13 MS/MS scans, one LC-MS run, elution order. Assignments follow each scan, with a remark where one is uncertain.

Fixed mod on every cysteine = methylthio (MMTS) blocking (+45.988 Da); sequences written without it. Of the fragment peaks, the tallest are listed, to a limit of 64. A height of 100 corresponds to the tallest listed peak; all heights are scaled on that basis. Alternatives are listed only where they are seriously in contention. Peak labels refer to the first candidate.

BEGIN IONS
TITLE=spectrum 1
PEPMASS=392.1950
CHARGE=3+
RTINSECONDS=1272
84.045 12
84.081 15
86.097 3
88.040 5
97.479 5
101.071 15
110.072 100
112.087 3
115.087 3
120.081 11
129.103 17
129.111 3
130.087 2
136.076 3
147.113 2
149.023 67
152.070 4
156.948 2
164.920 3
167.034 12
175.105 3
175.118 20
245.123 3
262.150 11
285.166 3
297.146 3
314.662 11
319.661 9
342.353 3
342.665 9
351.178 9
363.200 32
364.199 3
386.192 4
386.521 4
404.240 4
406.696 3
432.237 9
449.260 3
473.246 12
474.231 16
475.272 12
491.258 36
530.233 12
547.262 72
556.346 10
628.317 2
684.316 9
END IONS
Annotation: 175.118 -> y1 +R, 262.150 -> y2 +S, 363.200 -> y3 +T, 491.258 -> y4 +Q, 628.317 -> y5 +H, 314.662 -> y5(2+), 285.166 -> b3 +RAG, 432.237 -> b4 +F, 547.262 -> b5 +D, 684.316 -> b6 +H, 342.665 -> b6(2+), 406.696 -> b7(2+) +Q, 245.123 -> y2-NH3, 473.246 -> y4-H2O, 474.231 -> y4-NH3, 530.233 -> b5-NH3, 129.111 -> a1, 404.240 -> a4, 386.192 -> prec-H2O(3+), 386.521 -> prec-NH3(3+), 84.045 -> Imm-Q-NH3, 88.040 -> Imm-D, 101.071 -> Imm-Q, 110.072 -> Imm-H, 112.087 -> Imm-R-NH3, 120.081 -> Imm-F
Likeliest peptide: RAGFDHQTSR
Match probability: 99%
Elemental formula: C48H75N19O16
Precursor mass error: -0.6 ppm
Explained intensity: 69%
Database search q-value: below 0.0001

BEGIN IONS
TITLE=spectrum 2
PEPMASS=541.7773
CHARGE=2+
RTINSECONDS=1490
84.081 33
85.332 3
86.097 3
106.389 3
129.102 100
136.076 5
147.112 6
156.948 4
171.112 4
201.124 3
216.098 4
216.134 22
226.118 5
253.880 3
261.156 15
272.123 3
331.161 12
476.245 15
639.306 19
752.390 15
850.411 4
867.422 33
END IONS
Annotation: 147.112 -> y1 +K, 261.156 -> y2 +N, 476.245 -> y4 +SQ, 639.306 -> y5 +Y, 752.390 -> y6 +L, 867.422 -> y7 +D, 216.134 -> b2 +SK, 331.161 -> b3 +D, 129.102 -> y1-H2O, 216.098 -> int(SQ), 84.081 -> Imm-K-NH3, 86.097 -> Imm-L/I, 136.076 -> Imm-Y
Likeliest peptide: SKDLYSQNK
Match probability: 99%
Elemental formula: C46H75N13O17
Precursor mass error: -0.3 ppm
Explained intensity: 90%
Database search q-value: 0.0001

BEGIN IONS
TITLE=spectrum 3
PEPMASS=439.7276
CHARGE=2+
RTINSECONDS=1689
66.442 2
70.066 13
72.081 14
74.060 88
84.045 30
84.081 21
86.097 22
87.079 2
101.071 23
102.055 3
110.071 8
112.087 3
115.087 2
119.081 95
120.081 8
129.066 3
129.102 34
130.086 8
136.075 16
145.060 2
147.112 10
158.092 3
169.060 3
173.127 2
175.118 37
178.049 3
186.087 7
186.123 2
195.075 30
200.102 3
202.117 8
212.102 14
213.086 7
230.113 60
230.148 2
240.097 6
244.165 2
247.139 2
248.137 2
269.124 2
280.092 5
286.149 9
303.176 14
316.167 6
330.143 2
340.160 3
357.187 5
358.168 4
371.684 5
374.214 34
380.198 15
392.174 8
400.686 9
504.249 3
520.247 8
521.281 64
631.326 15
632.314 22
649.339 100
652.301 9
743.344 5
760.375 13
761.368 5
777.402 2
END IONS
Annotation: 175.118 -> y1 +R, 303.176 -> y2 +Q, 374.214 -> y3 +A, 521.281 -> y4 +F, 649.339 -> y5 +Q, 777.402 -> y6 +Q, 230.113 -> b2 +TQ, 358.168 -> b3 +Q, 158.092 -> y1-NH3, 286.149 -> y2-NH3, 357.187 -> y3-NH3, 504.249 -> y4-NH3, 632.314 -> y5-NH3, 760.375 -> y6-NH3, 212.102 -> b2-H2O, 213.086 -> b2-NH3, 340.160 -> b3-H2O, 74.060 -> a1, 202.117 -> a2, 200.102 -> int(AQ), 84.045 -> Imm-Q-NH3, 101.071 -> Imm-Q, 112.087 -> Imm-R-NH3, 120.081 -> Imm-F
Likeliest peptide: TQQFAQR
Match probability: 99%
Elemental formula: C37H59N13O12
Precursor mass error: +0.0 ppm
Explained intensity: 58%
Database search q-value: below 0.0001

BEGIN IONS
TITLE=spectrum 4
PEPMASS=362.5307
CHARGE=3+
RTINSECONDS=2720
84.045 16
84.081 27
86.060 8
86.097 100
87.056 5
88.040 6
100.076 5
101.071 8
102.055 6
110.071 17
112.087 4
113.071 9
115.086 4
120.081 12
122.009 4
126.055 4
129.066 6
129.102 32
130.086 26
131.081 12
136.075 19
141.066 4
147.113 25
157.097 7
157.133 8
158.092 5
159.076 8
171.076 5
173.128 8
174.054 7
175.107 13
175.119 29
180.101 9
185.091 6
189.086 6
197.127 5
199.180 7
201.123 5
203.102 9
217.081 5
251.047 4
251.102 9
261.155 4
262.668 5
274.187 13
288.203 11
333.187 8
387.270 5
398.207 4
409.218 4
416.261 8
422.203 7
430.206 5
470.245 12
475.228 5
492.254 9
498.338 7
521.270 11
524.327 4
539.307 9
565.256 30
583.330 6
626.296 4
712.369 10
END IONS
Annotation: 175.119 -> y1 +R, 333.187 -> y3 +GT, 470.245 -> y4 +H, 583.330 -> y5 +I, 712.369 -> y6 +E, 430.206 -> y7(2+) +M[+15.9949], 158.092 -> y1-NH3, 398.207 -> y7-CH4SO(2+), 199.180 -> a2, 409.218 -> int(IHGT), 84.045 -> Imm-E-H2O, 86.097 -> Imm-L/I, 102.055 -> Imm-E, 110.071 -> Imm-H, 112.087 -> Imm-R-NH3
Likeliest peptide: ILM[+15.9949]EIHGTR
Match probability: 99%
Elemental formula: C46H80N14O14S
Precursor mass error: +0.3 ppm
Explained intensity: 33%
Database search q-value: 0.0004

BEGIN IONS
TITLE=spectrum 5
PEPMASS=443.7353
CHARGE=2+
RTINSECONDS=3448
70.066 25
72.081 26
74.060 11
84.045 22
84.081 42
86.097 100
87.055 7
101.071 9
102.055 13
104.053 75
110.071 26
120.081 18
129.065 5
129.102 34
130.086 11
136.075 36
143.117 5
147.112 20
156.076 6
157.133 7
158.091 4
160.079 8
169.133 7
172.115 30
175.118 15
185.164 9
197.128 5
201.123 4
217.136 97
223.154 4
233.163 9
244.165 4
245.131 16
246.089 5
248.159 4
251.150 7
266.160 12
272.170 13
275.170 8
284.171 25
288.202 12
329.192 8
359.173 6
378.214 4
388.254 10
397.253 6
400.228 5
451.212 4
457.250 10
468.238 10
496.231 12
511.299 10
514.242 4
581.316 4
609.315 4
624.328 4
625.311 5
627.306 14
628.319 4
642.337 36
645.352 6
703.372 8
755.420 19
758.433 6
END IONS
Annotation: 147.112 -> y1 +K, 284.171 -> y2 +H, 397.253 -> y3 +L, 511.299 -> y4 +N, 642.337 -> y5 +M, 755.420 -> y6 +L, 378.214 -> y6(2+), 245.131 -> b2 +ML, 129.102 -> y1-H2O, 130.086 -> y1-NH3, 266.160 -> y2-H2O, 625.311 -> y5-NH3, 217.136 -> a2, 223.154 -> int(LH-CO), 246.089 -> int(MN), 251.150 -> int(LH), 359.173 -> int(LMN), 496.231 -> int(MNLH), 84.081 -> Imm-K-NH3, 86.097 -> Imm-L/I, 87.055 -> Imm-N, 104.053 -> Imm-M, 110.071 -> Imm-H
Likeliest peptide: MLMNLHK
Match probability: 99%
Elemental formula: C38H67N11O9S2
Precursor mass error: -0.5 ppm
Explained intensity: 58%
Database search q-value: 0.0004

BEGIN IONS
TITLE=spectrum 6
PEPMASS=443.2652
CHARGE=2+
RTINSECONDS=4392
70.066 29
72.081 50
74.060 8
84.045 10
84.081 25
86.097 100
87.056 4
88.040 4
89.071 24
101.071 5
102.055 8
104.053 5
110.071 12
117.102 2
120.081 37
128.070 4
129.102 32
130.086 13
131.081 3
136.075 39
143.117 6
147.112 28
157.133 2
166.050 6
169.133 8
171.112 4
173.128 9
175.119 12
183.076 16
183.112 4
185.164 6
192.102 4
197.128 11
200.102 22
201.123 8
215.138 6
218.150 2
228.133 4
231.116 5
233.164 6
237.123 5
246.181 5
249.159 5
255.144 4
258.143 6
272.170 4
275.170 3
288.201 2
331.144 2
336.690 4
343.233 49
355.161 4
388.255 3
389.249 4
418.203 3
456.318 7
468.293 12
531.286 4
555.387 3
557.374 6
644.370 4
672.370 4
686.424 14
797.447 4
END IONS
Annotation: 147.112 -> y1 +K, 246.181 -> y2 +V, 343.233 -> y3 +P, 456.318 -> y4 +I, 555.387 -> y5 +V, 686.424 -> y6 +M, 200.102 -> b2 +AQ, 331.144 -> b3 +M, 129.102 -> y1-H2O, 130.086 -> y1-NH3, 183.076 -> b2-NH3, 169.133 -> int(PV-CO), 197.128 -> int(PV), 231.116 -> int(MV), 70.066 -> Imm-P, 72.081 -> Imm-V, 84.045 -> Imm-Q-NH3, 84.081 -> Imm-K-NH3, 86.097 -> Imm-L/I, 101.071 -> Imm-Q, 104.053 -> Imm-M
Likeliest peptide: AQMVIPVK
Match probability: 99%
Elemental formula: C40H72N10O10S
Precursor mass error: +0.5 ppm
Explained intensity: 59%
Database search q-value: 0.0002

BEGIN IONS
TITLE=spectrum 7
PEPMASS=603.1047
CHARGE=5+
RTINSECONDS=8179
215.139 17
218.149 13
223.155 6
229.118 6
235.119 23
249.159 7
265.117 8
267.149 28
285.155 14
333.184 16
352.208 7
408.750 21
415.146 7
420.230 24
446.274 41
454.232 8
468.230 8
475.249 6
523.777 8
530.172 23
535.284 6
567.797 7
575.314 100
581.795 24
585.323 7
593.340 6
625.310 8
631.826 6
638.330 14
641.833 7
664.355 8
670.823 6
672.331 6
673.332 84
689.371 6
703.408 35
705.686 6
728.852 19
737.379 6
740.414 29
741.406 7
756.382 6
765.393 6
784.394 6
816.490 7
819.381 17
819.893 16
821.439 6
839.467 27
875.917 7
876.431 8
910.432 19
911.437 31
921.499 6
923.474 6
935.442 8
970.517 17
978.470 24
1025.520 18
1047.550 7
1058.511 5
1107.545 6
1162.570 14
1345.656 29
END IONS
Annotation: 333.184 -> y3 +ASR, 446.274 -> y4 +I, 575.314 -> y5 +E, 703.408 -> y6 +K, 352.208 -> y6(2+), 816.490 -> y7 +L, 408.750 -> y7(2+), 523.777 -> y9(2+) +DD, 1345.656 -> y12 +PSD, 673.332 -> y12(2+), 819.381 -> y14(2+) +YE, 728.852 -> y13-H2O(2+), 935.442 -> y16-H2O(2+), 215.139 -> int(TI), 229.118 -> int(DL), 235.119 -> int(PH), 265.117 -> int(YT), 415.146 -> int(PSDD), 530.172 -> int(PSDDD)
Likeliest peptide: VGGLPHYTIWHIYEPSDDDLKEIASR
Match probability: 90%
Elemental formula: C137H203N35O42
Precursor mass error: +1.5 ppm
Explained intensity: 48%
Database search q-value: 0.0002

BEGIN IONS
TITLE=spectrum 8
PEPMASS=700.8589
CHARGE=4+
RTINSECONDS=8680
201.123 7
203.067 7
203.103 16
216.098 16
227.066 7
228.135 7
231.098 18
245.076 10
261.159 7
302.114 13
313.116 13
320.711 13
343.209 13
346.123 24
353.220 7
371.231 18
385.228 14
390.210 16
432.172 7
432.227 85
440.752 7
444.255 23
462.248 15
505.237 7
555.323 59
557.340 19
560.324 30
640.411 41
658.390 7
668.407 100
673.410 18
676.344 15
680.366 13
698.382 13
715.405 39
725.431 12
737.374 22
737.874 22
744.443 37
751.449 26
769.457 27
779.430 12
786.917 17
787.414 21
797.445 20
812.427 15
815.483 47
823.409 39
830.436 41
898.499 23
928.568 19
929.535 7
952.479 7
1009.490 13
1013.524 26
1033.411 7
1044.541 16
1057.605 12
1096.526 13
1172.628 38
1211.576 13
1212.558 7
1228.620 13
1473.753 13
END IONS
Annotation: 432.227 -> y4, 560.324 -> y5 +K, 673.410 -> y6 +L, 744.443 -> y7 +A, 815.483 -> y8 +A, 928.568 -> y9 +L, 1057.605 -> y10 +E, 1172.628 -> y11 +D, 1473.753 -> y13 +DW, 737.374 -> y13(2+), 786.917 -> y14(2+) +V, 555.323 -> b5, 668.407 -> b6 +I, 769.457 -> b7 +T, 385.228 -> b7(2+), 898.499 -> b8 +E, 1013.524 -> b9 +D, 1228.620 -> b11 +SQ, 751.449 -> b7-H2O, 440.752 -> b8-H2O(2+), 1211.576 -> b11-NH3, 640.411 -> a6, 203.067 -> int(DS), 203.103 -> int(TE-CO), 216.098 -> int(SQ), 227.066 -> int(ED-H2O), 228.135 -> int(QV), 231.098 -> int(TE), 245.076 -> int(ED), 302.114 -> int(DW), 346.123 -> int(TED), 737.874 -> y13(2+) iso1, 787.414 -> y14(2+) iso1
Likeliest peptide: LRDLGITEDSQVDWDELAALKPGMK
Match probability: 99%
Elemental formula: C122H198N32O41S
Precursor mass error: -1.7 ppm
Explained intensity: 65%
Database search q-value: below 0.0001

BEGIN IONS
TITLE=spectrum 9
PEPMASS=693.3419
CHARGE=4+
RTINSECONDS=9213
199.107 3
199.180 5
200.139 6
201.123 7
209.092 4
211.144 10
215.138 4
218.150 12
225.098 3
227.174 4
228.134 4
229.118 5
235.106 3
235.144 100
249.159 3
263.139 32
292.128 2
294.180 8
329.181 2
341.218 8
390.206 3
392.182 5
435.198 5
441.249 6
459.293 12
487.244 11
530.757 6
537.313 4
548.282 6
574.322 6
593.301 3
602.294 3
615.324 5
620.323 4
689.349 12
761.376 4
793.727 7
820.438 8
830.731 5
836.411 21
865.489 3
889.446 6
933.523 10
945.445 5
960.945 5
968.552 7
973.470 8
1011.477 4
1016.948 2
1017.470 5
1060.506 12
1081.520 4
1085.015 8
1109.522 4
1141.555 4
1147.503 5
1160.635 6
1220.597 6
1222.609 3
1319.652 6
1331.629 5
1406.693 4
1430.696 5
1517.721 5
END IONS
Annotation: 218.150 -> y2 +AK, 459.293 -> y4 +LQ, 574.322 -> y5 +D, 689.349 -> y6 +D, 836.411 -> y7 +F, 973.470 -> y8 +H, 487.244 -> y8(2+), 1060.506 -> y9 +S, 530.757 -> y9(2+), 889.446 -> y15(2+), 593.301 -> y15(3+), 1011.477 -> y17(2+) +ED, 1085.015 -> y18(2+) +F, 1141.555 -> y19(2+) +L, 761.376 -> y19(3+), 793.727 -> y20(3+) +P, 263.139 -> b2 +YV, 392.182 -> b3 +E, 200.139 -> y2-H2O, 201.123 -> y2-NH3, 329.181 -> y3-NH3, 235.144 -> a2, 211.144 -> int(PL), 225.098 -> int(SH), 229.118 -> int(VE), 435.198 -> int(DYR), 548.282 -> int(YRDL)
Likeliest peptide: YVEPLFEDYRDLAVSHFDDLQAK
Match probability: 99%
Elemental formula: C127H184N30O40
Precursor mass error: +3.6 ppm
Explained intensity: 64%
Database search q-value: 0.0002

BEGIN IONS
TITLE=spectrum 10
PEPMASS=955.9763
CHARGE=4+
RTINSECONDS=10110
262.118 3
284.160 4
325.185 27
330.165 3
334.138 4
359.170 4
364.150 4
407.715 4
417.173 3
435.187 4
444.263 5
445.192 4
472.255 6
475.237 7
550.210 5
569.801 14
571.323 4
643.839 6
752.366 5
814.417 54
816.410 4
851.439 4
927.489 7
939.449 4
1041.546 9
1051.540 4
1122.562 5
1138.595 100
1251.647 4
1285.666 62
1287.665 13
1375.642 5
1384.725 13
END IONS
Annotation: 475.237 -> y3 +HYR, 814.417 -> y6 +PLE, 407.715 -> y6(2+), 927.489 -> y7 +L, 1041.546 -> y8 +N, 1138.595 -> y9 +P, 569.801 -> y9(2+), 1285.666 -> y10 +F, 1384.725 -> y11 +V, 330.165 -> b3 +LDT, 445.192 -> b4 +D, 939.449 -> b8, 262.118 -> int(NF), 325.185 -> int(PIN), 334.138 -> int(DFA), 359.170 -> int(FPN), 364.150 -> int(TDF), 435.187 -> int(TDFA), 472.255 -> int(PINF), 571.323 -> int(PINFV)
Likeliest peptide: LDTDFAYLYSDLDKGFTPINFVFPNLPLEHYR
Match probability: 90%
Elemental formula: C182H258N40O51
Precursor mass error: -1.7 ppm
Explained intensity: 83%
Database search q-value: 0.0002

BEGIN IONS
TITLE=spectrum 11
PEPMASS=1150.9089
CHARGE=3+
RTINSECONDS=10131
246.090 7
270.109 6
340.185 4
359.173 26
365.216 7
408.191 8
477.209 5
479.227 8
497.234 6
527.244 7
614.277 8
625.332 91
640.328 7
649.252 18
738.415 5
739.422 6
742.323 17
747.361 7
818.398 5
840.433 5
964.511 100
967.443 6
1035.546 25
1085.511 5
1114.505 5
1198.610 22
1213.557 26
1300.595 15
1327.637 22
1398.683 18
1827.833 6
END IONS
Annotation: 365.216 -> y3 +FAK, 625.332 -> y5 +PY, 738.415 -> y6 +I, 964.511 -> y8 +PE, 1035.546 -> y9 +A, 1198.610 -> y10 +Y, 1327.637 -> y11 +E, 1398.683 -> y12 +A, 246.090 -> b2 +NM, 359.173 -> b3 +I, 742.323 -> b6 +YGY, 967.443 -> b9 +GPA, 1114.505 -> b10 +F, 1213.557 -> b11 +V, 1300.595 -> b12 +S, 270.109 -> int(PGD), 340.185 -> int(PEI), 408.191 -> int(MIY), 479.227 -> int(PYFA), 497.234 -> int(IYGY), 527.244 -> int(PGDSVA)
Likeliest peptide: NMIYGYGPAFVSPGDSVAIIAEYAPEIPYFAK
Match probability: 90%
Elemental formula: C164H236N34O46S
Precursor mass error: +4.5 ppm
Explained intensity: 86%
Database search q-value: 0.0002

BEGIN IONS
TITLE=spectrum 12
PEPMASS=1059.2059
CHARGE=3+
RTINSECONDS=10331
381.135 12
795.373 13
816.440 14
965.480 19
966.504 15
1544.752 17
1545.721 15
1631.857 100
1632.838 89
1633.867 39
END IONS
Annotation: 381.135 -> y3 +GCR, 795.373 -> y7, 965.480 -> y9 +VA, 1631.857 -> y15, 816.440 -> y15(2+), 1544.752 -> b16
Likeliest peptide: AAPESEKDTSATSGIVPTLQNIVATVTLGCR
Match probability: 60%
Close rivals: something unlisted 40%

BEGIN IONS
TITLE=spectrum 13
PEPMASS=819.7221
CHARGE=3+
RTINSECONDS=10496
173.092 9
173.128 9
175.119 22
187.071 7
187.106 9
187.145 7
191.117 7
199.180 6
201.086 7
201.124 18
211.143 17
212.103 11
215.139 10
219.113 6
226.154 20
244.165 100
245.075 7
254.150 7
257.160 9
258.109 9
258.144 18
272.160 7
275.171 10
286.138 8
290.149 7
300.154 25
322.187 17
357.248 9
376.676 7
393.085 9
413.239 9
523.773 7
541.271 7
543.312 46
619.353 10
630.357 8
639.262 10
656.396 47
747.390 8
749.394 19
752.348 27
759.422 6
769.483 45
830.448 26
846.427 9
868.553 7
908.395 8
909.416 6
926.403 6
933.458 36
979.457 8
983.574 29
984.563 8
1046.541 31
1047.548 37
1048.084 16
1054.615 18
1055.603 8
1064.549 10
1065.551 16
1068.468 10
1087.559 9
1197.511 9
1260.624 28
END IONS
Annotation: 244.165 -> y2 +PK, 357.248 -> y3 +I, 543.312 -> y5 +GE, 272.160 -> y5(2+), 656.396 -> y6 +I, 769.483 -> y7 +L, 868.553 -> y8 +V, 983.574 -> y9 +D, 1054.615 -> y10 +A, 1260.624 -> y12 +GC, 219.113 -> b2 +FA, 290.149 -> b3 +A, 639.262 -> b6 +MM[+15.9949]A, 752.348 -> b7 +L, 926.403 -> b9 +SS, 1068.468 -> b11 +AA, 1197.511 -> b12 +E, 226.154 -> y2-H2O, 908.395 -> b9-H2O, 191.117 -> a2, 173.092 -> int(AE-CO), 173.128 -> int(LS-CO), 187.071 -> int(EG), 201.086 -> int(AE), 201.124 -> int(LS), 211.143 -> int(IP), 258.109 -> int(AEG), 286.138 -> int(ADV), 300.154 -> int(IGE), 393.085 -> int(GCAD), 413.239 -> int(LIGE)
Likeliest peptide: FAAMM[+15.9949]ALSSAAEGCADVLIGEIPK
Match probability: 55%
Close rivals: FAAM[+15.9949]MALSSAAEGCADVLIGEIPK 40%

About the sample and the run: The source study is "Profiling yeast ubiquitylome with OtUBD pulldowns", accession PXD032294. Material from Saccharomyces cerevisiae was analysed. Digestion of the proteins employed trypsin. The measurements were made on Q Exactive.